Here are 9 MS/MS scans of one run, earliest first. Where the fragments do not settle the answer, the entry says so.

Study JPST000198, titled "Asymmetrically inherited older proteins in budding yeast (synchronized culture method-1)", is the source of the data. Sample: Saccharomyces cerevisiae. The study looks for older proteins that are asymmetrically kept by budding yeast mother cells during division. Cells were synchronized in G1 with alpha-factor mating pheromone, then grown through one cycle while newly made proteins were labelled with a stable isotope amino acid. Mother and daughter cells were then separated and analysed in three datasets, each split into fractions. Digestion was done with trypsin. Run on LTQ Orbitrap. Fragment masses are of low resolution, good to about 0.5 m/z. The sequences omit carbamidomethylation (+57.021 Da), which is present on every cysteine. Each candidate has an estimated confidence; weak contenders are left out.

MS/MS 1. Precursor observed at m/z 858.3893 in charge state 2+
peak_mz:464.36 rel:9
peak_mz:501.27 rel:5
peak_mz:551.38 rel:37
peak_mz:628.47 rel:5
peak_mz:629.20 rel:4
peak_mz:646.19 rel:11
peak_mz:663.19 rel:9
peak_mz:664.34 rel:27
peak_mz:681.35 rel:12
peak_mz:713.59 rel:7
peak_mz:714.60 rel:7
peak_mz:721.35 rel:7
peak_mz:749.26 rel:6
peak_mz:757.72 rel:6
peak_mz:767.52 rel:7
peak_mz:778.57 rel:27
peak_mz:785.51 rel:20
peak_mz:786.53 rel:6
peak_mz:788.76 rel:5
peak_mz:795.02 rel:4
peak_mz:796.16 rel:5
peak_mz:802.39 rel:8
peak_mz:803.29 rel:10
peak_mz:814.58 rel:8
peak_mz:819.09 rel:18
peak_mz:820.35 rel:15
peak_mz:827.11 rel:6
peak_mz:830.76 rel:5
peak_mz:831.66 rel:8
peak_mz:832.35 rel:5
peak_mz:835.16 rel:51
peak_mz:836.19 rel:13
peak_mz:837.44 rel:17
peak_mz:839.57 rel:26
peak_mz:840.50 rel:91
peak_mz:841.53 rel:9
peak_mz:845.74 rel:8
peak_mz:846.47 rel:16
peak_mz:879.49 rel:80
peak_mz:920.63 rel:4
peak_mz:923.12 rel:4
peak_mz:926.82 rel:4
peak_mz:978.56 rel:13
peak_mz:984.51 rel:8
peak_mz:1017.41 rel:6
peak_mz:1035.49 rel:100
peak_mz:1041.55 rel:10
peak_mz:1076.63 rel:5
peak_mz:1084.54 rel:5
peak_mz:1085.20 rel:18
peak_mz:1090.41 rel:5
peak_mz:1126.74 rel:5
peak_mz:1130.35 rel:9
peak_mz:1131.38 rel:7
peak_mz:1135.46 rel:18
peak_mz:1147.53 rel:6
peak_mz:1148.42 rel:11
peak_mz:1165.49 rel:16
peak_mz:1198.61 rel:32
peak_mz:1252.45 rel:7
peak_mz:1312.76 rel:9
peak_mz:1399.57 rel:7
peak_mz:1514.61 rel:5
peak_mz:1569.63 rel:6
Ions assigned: 464.36 -> y4, 501.27 -> b5-NH3, 551.38 -> y5, 663.19 -> b6-H2O, 664.34 -> y6 or b6-NH3, 681.35 -> b6, 721.35 -> b7-NH3, 778.57 -> y7, 820.35 -> b8-NH3, 837.44 -> b8, 879.49 -> y8, 978.56 -> y9, 1035.49 -> y10, 1147.53 -> b11-H2O, 1148.42 -> b11-NH3, 1165.49 -> b11, 1198.61 -> y11, 1252.45 -> b12, 1312.76 -> y12, 1399.57 -> y13, 1514.61 -> y14, 1569.63 -> b15
Peptide: SNDSNYGVTNISTTDK
Posterior probability: 99%
Precursor mass error: -0.3 ppm; Intensity explained: 49%; From protein: Regulator of Ty1 transposition protein 103 (RTT103, Q05543); Stretches of unproven order: S1-N2, N10-I11, T13-D15

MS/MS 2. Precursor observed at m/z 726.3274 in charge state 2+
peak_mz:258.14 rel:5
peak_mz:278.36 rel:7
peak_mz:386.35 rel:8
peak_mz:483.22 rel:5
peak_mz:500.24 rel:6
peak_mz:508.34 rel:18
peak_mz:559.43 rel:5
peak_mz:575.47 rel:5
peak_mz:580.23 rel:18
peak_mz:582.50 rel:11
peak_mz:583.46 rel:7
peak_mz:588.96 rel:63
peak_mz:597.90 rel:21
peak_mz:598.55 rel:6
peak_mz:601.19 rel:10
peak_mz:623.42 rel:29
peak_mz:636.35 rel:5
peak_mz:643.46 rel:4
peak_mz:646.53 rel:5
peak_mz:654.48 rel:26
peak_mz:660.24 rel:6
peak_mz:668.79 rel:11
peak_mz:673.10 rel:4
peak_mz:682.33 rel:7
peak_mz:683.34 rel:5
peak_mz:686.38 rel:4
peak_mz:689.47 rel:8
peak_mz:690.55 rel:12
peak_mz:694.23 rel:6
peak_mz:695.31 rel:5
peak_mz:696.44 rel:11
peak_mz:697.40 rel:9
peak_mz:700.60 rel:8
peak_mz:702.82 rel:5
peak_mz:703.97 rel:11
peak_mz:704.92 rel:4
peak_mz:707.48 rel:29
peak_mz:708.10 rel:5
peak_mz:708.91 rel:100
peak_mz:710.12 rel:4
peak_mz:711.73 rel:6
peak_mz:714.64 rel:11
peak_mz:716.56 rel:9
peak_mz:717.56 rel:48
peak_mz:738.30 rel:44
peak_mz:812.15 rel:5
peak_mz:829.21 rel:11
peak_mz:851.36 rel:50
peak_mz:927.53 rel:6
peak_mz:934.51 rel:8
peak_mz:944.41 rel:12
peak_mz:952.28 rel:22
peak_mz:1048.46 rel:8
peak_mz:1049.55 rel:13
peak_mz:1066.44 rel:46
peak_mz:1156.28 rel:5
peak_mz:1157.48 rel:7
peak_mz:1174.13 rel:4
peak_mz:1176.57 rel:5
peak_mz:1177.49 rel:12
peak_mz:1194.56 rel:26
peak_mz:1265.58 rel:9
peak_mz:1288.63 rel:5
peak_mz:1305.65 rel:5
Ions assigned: 258.14 -> b2, 278.36 -> y2, 386.35 -> b3, 483.22 -> b4-NH3, 500.24 -> b4, 508.34 -> y4, 588.96 -> y10-H2O 2+, 597.90 -> y10 2+, 601.19 -> b5, 623.42 -> y5, 686.38 -> a6, 696.44 -> b6-H2O, 717.56 -> precursor-H2O 2+, 738.30 -> y6, 829.21 -> b7, 851.36 -> y7, 927.53 -> b8-NH3, 934.51 -> y8-H2O, 944.41 -> b8, 952.28 -> y8, 1048.46 -> y9-H2O, 1049.55 -> y9-NH3, 1066.44 -> y9, 1157.48 -> b10-NH3, 1176.57 -> y10-H2O, 1177.49 -> y10-NH3, 1194.56 -> y10, 1265.58 -> y11, 1288.63 -> b11-NH3, 1305.65 -> b11
Peptide: WAQNTIDDTEMK
Posterior probability: 99%
Precursor mass error: +0.3 ppm; Intensity explained: 59%; From protein: Protein MLP2 (MLP2, P40457); Stretches of unproven order: T9-E10

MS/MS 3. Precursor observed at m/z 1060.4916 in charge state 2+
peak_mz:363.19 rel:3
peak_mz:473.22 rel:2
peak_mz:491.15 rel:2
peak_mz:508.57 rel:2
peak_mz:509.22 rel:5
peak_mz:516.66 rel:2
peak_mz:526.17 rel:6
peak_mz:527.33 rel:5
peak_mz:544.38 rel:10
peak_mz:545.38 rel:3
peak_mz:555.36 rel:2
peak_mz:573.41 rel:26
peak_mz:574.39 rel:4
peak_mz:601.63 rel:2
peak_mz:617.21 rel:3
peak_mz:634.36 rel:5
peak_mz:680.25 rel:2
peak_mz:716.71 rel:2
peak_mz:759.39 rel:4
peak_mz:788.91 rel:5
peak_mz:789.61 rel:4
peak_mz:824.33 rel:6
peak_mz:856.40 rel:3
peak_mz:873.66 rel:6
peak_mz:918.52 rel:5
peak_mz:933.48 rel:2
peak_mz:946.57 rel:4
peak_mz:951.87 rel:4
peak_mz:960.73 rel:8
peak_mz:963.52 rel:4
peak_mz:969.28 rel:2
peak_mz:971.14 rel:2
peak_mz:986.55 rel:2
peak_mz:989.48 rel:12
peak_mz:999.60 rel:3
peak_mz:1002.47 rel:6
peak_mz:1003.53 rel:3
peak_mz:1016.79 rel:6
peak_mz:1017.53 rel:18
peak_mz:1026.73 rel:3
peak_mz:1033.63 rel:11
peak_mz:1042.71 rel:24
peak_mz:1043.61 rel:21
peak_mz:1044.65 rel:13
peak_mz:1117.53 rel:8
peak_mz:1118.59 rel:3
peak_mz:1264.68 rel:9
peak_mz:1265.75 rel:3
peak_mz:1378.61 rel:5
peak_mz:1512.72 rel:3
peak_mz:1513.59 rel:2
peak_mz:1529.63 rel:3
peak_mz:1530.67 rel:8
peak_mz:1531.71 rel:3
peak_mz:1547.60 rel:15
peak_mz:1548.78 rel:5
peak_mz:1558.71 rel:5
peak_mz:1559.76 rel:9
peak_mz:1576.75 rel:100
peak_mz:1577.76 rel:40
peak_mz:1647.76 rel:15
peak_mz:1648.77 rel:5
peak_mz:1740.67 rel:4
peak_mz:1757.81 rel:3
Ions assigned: 363.19 -> y3, 473.22 -> b5, 544.38 -> b6, 545.38 -> b6 13C, 555.36 -> y5-H2O, 573.41 -> y5, 574.39 -> y5 13C, 759.39 -> y7, 788.91 -> y14 2+, 824.33 -> y15 2+, 960.73 -> y18 2+, 986.55 -> b10-NH3, 1002.47 -> y9, 1003.53 -> b10, 1117.53 -> y10, 1118.59 -> b11, 1264.68 -> y11, 1265.75 -> y11 13C, 1378.61 -> y12, 1529.63 -> b15-H2O, 1530.67 -> b15-NH3, 1531.71 -> b15-NH3 13C, 1547.60 -> b15, 1548.78 -> b15 13C, 1558.71 -> y14-H2O, 1559.76 -> y14-NH3, 1576.75 -> y14, 1577.76 -> y14 13C, 1647.76 -> y15, 1648.77 -> y15 13C, 1757.81 -> b17
Peptide: VTSNAAPTNFDENGEPLSEK
Posterior probability: 99%
Precursor mass error: -0.9 ppm; Intensity explained: 62%; From protein: ATPase histone chaperone YTA7 (YTA7, P40340); Stretches of unproven order: V1-T2, S3-A5, P7-T8, E12-N13, G14-E15, P16-L17, S18-K20

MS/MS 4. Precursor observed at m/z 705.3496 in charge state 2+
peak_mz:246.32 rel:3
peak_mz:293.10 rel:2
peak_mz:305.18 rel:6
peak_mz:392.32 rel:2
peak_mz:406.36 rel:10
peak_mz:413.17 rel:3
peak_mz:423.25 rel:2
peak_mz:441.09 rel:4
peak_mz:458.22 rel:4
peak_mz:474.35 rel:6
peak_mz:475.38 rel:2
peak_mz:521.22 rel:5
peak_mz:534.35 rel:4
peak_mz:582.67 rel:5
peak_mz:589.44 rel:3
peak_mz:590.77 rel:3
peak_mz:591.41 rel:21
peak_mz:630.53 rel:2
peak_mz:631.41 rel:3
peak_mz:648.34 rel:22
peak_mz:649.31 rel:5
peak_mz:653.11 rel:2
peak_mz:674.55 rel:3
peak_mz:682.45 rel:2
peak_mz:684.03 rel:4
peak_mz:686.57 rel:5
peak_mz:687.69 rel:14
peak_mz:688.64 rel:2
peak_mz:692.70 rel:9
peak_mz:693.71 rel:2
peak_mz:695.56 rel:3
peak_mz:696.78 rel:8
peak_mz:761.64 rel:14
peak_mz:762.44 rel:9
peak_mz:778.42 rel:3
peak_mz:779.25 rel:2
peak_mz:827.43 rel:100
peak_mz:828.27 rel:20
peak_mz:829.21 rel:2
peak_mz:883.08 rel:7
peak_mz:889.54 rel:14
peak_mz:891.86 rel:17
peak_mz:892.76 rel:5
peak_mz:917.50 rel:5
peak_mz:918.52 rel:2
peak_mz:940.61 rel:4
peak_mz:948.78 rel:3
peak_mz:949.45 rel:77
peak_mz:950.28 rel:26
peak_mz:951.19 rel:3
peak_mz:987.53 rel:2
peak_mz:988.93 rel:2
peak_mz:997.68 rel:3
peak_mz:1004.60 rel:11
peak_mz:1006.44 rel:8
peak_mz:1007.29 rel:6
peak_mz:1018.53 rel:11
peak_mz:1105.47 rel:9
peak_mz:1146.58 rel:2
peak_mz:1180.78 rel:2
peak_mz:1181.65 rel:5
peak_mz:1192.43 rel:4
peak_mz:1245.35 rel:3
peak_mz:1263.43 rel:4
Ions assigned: 305.18 -> y3, 392.32 -> b3, 406.36 -> y4, 521.22 -> b4, 534.35 -> y5, 591.41 -> y10 2+, 630.53 -> y6-H2O, 648.34 -> y6, 761.64 -> y7, 889.54 -> y8, 987.53 -> b8-NH3, 1004.60 -> b8, 1018.53 -> y9, 1105.47 -> b9, 1181.65 -> y10, 1192.43 -> b10
Peptide: DIYEQLNQTSAK
Posterior probability: 99%
Precursor mass error: +0.9 ppm; Intensity explained: 25%; From protein: D-3-phosphoglycerate dehydrogenase 1 (SER3, P40054); Stretches of unproven order: D1-I2, A11-K12

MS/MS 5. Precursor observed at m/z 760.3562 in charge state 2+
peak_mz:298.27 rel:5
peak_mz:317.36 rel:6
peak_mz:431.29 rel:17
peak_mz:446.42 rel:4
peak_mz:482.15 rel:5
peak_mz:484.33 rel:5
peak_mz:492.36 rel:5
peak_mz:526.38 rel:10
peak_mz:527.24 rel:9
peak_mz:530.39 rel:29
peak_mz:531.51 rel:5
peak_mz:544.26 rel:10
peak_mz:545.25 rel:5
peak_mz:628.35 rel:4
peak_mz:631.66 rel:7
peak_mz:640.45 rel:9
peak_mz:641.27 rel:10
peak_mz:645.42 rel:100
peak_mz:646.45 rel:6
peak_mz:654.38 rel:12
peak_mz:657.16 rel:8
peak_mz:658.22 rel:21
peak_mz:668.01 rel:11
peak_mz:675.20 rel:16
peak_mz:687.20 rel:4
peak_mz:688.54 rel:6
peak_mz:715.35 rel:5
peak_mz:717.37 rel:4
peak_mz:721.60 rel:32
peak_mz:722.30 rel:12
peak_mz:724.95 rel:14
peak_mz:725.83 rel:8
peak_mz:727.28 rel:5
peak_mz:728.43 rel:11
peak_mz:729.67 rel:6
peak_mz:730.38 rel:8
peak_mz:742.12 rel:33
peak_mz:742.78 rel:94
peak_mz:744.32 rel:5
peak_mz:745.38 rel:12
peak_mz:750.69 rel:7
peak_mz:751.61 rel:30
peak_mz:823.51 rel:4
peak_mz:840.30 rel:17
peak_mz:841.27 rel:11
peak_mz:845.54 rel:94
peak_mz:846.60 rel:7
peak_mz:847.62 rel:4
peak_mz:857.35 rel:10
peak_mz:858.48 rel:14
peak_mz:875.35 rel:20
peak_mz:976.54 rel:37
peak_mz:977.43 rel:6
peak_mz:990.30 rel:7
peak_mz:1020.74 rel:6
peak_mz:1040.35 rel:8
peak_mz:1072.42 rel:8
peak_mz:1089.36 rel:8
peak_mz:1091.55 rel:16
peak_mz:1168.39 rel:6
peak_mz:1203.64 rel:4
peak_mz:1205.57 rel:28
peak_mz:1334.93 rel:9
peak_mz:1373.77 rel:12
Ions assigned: 298.27 -> b3-NH3, 317.36 -> y3, 431.29 -> y4, 530.39 -> y5, 531.51 -> y5 13C, 544.26 -> b5, 628.35 -> y6-NH3, 645.42 -> y6, 646.45 -> y6 13C, 657.16 -> b6-H2O, 658.22 -> b6-NH3, 668.01 -> y12 2+, 675.20 -> b6, 724.95 -> y13 2+, 744.32 -> b7-H2O, 751.61 -> precursor-H2O 2+, 845.54 -> y8, 846.60 -> y8 13C, 857.35 -> b8-H2O, 875.35 -> b8, 976.54 -> y9, 977.43 -> y9 13C, 990.30 -> b9, 1072.42 -> b10-NH3, 1089.36 -> b10, 1091.55 -> y10, 1203.64 -> b11, 1205.57 -> y11, 1373.77 -> b13
Peptide: ANENDMSIDVNGIK
Posterior probability: 99%
Precursor mass error: -0.4 ppm; Intensity explained: 57%; From protein: Iron-sulfur cluster biogenesis chaperone, mitochondrial (SSQ1, Q05931); Stretches of unproven order: S7-I8, G12-I13

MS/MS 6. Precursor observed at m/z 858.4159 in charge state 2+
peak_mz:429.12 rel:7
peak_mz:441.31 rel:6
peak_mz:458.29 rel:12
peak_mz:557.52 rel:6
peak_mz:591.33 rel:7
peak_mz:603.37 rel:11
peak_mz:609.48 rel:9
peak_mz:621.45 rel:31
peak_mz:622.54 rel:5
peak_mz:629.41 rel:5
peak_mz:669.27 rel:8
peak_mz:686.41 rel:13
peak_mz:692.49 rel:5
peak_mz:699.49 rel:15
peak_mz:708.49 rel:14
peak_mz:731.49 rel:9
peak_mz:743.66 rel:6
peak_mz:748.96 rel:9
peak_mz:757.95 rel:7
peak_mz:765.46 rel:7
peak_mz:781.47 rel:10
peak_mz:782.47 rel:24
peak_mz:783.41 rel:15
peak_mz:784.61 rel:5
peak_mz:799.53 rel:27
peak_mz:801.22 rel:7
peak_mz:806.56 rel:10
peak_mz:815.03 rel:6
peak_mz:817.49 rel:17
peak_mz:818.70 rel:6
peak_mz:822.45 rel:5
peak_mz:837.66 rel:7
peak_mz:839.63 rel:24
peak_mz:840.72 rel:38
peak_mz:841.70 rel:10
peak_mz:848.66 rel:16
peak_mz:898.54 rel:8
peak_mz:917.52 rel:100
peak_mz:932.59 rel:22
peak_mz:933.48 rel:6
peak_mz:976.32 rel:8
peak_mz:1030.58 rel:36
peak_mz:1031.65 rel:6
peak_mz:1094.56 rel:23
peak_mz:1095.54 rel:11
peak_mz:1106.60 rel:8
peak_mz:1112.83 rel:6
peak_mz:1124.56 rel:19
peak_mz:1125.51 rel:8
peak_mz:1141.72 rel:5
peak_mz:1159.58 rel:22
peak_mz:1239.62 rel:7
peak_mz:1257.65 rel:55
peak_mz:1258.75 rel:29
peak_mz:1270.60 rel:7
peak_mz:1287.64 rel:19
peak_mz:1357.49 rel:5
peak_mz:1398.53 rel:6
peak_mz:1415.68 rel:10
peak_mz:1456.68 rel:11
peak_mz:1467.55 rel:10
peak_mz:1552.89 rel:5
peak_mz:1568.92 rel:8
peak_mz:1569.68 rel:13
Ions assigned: 429.12 -> b3, 603.37 -> y5, 669.27 -> b5-NH3, 686.41 -> b5, 699.49 -> y12-H2O 2+, 708.49 -> y12 2+, 731.49 -> y6, 781.47 -> b6-H2O, 782.47 -> b6-NH3, 783.41 -> b6-NH3 13C, 799.53 -> b6, 917.52 -> y8, 1030.58 -> y9, 1031.65 -> y9 13C, 1141.72 -> y10-H2O, 1159.58 -> y10, 1270.60 -> y11-NH3, 1287.64 -> y11, 1357.49 -> b11, 1415.68 -> y12, 1456.68 -> b12, 1569.68 -> b13
Peptide: NWQQEIGEQDEVLK
Posterior probability: 99%
Precursor mass error: +0.6 ppm; Intensity explained: 43%; From protein: Serine/threonine-protein kinase YPK2/YKR2 (YPK2, P18961); Stretches of unproven order: N1-W2, G7-E8, D10-E11

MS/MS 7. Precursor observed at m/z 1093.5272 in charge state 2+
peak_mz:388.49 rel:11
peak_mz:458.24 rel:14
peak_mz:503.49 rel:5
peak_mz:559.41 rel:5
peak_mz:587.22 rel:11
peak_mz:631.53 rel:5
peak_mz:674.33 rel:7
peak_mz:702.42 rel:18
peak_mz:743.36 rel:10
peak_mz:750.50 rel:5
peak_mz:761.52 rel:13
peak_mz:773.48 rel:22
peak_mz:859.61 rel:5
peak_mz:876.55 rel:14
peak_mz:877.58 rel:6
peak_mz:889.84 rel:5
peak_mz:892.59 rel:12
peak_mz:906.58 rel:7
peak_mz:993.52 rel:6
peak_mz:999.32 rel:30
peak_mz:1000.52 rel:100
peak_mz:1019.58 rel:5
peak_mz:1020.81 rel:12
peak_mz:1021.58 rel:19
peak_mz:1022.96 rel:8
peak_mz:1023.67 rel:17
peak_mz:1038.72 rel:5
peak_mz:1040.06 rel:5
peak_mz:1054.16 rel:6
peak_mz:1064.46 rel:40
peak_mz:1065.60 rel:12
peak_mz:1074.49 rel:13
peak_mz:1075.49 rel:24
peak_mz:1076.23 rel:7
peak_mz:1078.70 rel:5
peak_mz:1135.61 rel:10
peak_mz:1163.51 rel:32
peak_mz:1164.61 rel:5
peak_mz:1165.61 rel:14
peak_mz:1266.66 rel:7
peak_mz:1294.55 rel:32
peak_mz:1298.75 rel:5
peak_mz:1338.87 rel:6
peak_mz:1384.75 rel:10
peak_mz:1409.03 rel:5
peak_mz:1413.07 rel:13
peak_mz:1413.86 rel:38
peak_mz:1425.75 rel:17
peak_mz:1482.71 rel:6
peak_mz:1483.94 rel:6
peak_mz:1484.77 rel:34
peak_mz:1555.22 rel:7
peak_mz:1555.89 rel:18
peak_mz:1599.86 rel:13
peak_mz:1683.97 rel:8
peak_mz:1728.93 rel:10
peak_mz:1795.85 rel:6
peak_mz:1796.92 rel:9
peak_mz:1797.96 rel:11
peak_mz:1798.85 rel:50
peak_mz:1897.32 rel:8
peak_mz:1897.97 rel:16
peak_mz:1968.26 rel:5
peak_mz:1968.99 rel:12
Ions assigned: 743.36 -> b6-H2O, 761.52 -> b6, 773.48 -> y6, 892.59 -> b7, 1000.52 -> y8, 1020.81 -> b16 2+, 1021.58 -> b8-H2O, 1294.55 -> y10, 1413.86 -> b11, 1425.75 -> y11, 1796.92 -> y14, 1797.96 -> y14 13C
Peptide: LFENEKMFFKVFNM[Oxidation]MSK
Posterior probability: 50%
Lower-ranked matches: LFENEKMFFKVFNMM[Oxidation]SK (prob. 40%)
From protein: Target of rapamycin complex 2 subunit TSC11 (TSC11, P40061)

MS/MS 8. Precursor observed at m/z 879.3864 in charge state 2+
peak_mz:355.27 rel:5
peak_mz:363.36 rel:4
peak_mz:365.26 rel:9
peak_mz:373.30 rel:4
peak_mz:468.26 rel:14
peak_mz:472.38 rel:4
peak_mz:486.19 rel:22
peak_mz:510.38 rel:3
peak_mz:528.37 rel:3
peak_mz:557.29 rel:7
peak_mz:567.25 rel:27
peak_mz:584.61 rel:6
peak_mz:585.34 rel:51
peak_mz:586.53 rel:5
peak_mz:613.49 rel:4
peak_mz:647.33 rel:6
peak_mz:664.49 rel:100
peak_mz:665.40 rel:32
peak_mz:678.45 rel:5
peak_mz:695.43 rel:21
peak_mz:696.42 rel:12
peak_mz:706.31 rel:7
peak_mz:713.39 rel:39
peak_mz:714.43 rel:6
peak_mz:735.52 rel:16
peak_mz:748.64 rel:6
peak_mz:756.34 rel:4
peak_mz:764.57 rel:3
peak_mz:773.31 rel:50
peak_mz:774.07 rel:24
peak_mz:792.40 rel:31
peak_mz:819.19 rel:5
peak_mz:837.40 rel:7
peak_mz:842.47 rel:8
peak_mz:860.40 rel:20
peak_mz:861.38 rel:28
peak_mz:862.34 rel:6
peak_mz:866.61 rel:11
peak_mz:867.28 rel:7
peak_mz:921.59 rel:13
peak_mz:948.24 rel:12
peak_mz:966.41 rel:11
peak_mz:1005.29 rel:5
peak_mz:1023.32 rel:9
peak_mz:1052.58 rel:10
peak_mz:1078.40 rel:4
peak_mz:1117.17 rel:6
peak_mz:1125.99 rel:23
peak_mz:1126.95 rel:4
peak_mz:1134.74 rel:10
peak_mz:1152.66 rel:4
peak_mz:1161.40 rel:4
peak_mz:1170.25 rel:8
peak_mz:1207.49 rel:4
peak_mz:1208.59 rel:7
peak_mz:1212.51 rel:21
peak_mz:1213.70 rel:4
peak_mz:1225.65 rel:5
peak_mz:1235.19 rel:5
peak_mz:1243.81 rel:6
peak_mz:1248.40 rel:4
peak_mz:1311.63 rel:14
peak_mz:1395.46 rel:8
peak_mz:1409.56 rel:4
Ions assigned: 363.36 -> y3, 510.38 -> y4, 528.37 -> b5-H2O, 678.45 -> a6, 706.31 -> b6, 735.52 -> y6, 792.40 -> y7, 837.40 -> b7, 921.59 -> y8, 966.41 -> b8, 1023.32 -> b9, 1052.58 -> y9, 1212.51 -> y10, 1213.70 -> y10 13C, 1248.40 -> b11, 1311.63 -> y11, 1395.46 -> b12
Peptide: DMTVVCMEGPQFSTR
Posterior probability: 99%
Precursor mass error: -0.0 ppm; Intensity explained: 21%; From protein: S-methyl-5'-thioadenosine phosphorylase (MEU1, Q07938); Stretches of unproven order: D1-V4, P10-Q11, S13-R15

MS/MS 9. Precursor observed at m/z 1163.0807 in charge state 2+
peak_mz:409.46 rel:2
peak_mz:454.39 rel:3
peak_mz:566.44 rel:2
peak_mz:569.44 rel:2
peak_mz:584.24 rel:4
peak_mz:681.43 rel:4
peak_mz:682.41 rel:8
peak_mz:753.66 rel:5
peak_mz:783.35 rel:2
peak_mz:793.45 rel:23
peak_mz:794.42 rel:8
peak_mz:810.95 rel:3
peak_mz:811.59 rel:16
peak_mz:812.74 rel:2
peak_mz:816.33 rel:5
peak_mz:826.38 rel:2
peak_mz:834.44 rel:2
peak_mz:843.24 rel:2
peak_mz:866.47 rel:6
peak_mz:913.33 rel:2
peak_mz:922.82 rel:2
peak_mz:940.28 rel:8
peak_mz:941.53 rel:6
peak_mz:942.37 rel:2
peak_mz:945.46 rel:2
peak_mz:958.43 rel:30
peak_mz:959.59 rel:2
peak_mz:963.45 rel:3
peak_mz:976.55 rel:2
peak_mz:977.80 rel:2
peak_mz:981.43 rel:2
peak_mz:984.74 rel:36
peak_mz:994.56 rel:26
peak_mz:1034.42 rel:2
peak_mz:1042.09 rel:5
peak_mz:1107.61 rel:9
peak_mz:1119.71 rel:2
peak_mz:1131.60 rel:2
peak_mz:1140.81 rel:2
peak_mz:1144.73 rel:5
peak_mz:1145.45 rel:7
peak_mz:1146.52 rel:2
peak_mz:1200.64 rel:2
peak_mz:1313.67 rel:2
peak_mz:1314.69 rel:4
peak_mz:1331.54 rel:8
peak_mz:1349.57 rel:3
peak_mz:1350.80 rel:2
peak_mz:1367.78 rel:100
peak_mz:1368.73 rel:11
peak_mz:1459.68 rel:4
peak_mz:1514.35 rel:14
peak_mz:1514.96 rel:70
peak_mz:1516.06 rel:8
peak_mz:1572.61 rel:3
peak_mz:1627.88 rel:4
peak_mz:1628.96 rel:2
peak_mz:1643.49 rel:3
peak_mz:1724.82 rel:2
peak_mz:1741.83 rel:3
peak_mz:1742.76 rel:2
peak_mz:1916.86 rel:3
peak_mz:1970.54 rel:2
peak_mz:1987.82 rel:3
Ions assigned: 409.46 -> y3, 566.44 -> b5-H2O, 584.24 -> b5, 681.43 -> b6-NH3, 682.41 -> y5, 793.45 -> b7-H2O, 811.59 -> b7, 812.74 -> b7 13C, 866.47 -> y7, 940.28 -> b8-H2O, 941.53 -> b8-NH3, 942.37 -> b8-NH3 13C, 958.43 -> b8, 959.59 -> b8 13C, 984.74 -> y16 2+, 994.56 -> y8, 1042.09 -> y17 2+, 1107.61 -> y9, 1313.67 -> b11-H2O, 1314.69 -> b11-NH3, 1331.54 -> b11, 1367.78 -> y11, 1368.73 -> y11 13C, 1459.68 -> b12, 1514.96 -> y12, 1516.06 -> y12 13C, 1572.61 -> b13, 1627.88 -> y13, 1628.96 -> y13 13C, 1741.83 -> y14, 1742.76 -> y14 13C, 1916.86 -> b16, 1987.82 -> b17
Peptide: ELDPENIFPYIQLACLAYR
Posterior probability: 99%
Precursor mass error: -1.8 ppm; Intensity explained: 82%; From protein: Mitochondrial import receptor subunit TOM70 (TOM70, P07213); Stretches of unproven order: E1-L2, P4-E5, P9-Y10, C15-L16, Y18-R19